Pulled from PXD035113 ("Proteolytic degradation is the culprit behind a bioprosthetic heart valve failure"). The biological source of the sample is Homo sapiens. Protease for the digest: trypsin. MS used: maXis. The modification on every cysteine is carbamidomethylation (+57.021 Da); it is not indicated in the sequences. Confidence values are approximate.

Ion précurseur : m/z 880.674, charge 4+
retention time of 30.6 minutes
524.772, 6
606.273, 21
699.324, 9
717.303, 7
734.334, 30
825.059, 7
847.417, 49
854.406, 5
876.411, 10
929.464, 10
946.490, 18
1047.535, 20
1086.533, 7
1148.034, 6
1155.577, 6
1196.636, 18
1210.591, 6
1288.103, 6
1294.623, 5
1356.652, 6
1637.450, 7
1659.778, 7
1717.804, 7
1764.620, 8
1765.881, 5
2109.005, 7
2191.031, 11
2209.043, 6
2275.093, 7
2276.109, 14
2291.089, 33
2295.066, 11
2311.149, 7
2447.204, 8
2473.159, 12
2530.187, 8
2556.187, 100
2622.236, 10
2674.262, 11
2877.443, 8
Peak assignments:
- b22-H2O, 2556.187
- y7, 847.417
- y6, 734.334
- y5, 606.273
- y9, 1047.535
- y8, 946.490
- b21, 2473.159
- b19-H2O, 2191.031
- precursor-NH3++++, 876.411
- y23-H2O, 2622.236
- b24+++, 929.464
- b21+++, 825.059
- y6-NH3, 717.303
- b19, 2209.043
- y10, 1210.591
- y11-NH3, 1294.623
Interpretation: GIWLLHCHVTDHIHAGMETTYTVLQNEDTK
P(correct): 60%
Alternatives: n/a
Precursor neutral mass: 3518.667 Da